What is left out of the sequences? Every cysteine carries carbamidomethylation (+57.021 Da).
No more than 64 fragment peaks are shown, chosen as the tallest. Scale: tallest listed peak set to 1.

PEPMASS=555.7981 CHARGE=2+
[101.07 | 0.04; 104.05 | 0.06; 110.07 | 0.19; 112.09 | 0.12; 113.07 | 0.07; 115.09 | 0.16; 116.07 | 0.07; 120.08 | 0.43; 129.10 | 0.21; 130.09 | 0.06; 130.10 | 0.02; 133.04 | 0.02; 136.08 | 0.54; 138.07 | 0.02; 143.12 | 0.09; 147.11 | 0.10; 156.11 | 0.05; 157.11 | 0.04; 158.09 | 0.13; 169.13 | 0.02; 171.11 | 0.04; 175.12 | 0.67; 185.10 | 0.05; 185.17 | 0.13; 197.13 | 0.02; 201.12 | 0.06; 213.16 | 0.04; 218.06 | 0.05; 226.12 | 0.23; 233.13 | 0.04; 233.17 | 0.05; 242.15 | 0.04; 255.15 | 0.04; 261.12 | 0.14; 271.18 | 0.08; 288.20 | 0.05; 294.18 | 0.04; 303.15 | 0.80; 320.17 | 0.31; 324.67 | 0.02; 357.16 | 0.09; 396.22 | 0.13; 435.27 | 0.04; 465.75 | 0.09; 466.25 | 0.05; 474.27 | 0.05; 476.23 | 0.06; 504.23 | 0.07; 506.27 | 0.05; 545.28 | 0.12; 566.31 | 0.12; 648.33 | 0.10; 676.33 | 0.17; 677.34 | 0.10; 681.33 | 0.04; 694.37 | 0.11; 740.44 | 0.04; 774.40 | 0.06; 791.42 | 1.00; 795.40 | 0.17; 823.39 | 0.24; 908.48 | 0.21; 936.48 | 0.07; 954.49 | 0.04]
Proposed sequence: YRPQMFIR
How sure: confident, 99%
Calculated monoisotopic mass: 1109.5804 Da; Cleavages seen: 7 of 7; Observed mass: 1109.582 Da; Termini: one end was not made by the enzyme; Order not shown by the fragments: none
Explained peaks: 101.07 = imm. Q, 104.05 = imm. M, 112.09 = imm. R-NH3, 120.08 = imm. F, 136.08 = imm. Y, 157.11 = y1-H2O, 158.09 = y1-NH3, 175.12 = y1, 226.12 = int PQ, 271.18 = y2-NH3, 288.20 = y2, 303.15 = b2-NH3, 320.17 = b2, 357.16 = int PQM, 396.22 = y6²⁺, 435.27 = y3, 465.75 = y7-NH3²⁺, 474.27 = y7²⁺, 504.23 = int PQMF, 545.28 = b4, 566.31 = y4, 648.33 = a5, 676.33 = b5, 694.37 = y5, 774.40 = y6-NH3, 791.42 = y6, 795.40 = a6, 823.39 = b6, 908.48 = a7, 936.48 = b7

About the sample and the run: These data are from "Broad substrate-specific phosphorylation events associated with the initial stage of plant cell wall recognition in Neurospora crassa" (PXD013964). Species: Neurospora crassa. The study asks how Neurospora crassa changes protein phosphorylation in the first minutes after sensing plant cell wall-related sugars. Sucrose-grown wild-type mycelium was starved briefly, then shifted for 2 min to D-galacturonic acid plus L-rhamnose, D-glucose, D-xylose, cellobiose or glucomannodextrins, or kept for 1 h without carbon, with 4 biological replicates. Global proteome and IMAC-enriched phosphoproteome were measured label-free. Conditions of this sample: strain: FGSC 2489; genotype: wild type; medium: Vogel's salts, pre-grown on 2% sucrose; treatment: D-xylose; dose: 2 mM; time: 2 minute. Proteins were cut into peptides with trypsin. Measured on Q Exactive.